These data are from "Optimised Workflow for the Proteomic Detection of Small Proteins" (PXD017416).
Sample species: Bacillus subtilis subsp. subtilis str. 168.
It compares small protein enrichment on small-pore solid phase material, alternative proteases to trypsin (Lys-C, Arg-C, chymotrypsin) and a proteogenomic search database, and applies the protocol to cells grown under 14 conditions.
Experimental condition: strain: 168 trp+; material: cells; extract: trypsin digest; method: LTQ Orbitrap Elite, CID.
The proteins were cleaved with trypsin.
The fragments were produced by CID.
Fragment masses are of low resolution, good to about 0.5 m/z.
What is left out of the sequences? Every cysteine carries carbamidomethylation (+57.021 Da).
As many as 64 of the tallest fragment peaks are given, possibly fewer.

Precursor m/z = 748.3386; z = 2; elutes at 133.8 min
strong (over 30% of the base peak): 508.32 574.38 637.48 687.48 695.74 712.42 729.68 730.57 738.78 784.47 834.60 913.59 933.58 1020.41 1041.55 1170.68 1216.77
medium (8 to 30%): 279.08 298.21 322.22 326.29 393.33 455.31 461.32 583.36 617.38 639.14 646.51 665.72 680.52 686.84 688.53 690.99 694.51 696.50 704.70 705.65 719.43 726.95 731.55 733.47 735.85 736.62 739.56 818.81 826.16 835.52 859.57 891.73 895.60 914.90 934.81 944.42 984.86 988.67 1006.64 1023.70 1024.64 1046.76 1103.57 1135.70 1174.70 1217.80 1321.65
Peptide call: [Delta:H(2)C(2)]-EGLEQEFEDAFR (90%)
Calculated monoisotopic mass: 1494.6627 Da | Error: -0.0 ppm | Explained intensity: 39% | Bonds covered: 9 of 11 | Protein: Uncharacterized protein YczJ (yczJ, O31484) | Precursor neutral mass: 1494.663 Da
Ions assigned:
298.21 a3
322.22 y2
326.29 b3
393.33 y3
455.31 b4
508.32 y4
583.36 b5
637.48 y5
712.42 b6
784.47 y6
859.57 b7
913.59 y7
988.67 b8
1041.55 y8
1103.57 b9
1170.68 y9
1174.70 b10
1321.65 b11